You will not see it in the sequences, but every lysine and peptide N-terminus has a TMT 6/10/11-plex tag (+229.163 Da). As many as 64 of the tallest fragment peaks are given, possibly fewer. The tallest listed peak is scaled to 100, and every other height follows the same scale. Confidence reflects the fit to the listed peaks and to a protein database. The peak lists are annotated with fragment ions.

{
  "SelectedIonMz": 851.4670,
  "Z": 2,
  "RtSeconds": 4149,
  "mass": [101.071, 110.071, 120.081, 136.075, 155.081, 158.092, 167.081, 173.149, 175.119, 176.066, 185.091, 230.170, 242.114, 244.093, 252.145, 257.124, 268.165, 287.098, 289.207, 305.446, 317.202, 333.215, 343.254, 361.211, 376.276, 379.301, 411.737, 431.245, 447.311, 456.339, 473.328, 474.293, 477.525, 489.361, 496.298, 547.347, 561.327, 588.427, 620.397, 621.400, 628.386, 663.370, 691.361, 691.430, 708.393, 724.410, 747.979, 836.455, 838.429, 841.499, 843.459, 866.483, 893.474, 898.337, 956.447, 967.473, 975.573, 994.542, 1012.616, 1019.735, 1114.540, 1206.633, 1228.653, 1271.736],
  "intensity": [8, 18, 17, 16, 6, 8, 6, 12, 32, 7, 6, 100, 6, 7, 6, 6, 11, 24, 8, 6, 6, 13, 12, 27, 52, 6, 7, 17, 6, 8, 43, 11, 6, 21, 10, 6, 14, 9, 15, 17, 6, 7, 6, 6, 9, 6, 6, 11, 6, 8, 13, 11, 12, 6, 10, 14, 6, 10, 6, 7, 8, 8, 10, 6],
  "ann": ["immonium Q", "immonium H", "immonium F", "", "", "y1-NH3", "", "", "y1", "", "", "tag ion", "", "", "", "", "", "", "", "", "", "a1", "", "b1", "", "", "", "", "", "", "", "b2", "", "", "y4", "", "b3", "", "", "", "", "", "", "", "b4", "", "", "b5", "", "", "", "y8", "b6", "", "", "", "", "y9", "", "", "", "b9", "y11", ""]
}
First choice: MLSFQGLAELAHR (0.99)
Theoretical neutral mass: 1700.9235 Da; Error: -2.4 ppm; Explained intensity: 41%; Cleavages seen: 8 of 12; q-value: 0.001

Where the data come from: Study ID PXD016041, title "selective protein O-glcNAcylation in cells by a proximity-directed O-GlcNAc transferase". The sample was prepared from Homo sapiens. The protease used was trypsin. Tandem mass spectra were obtained on LTQ Orbitrap by means of HCD fragmentation.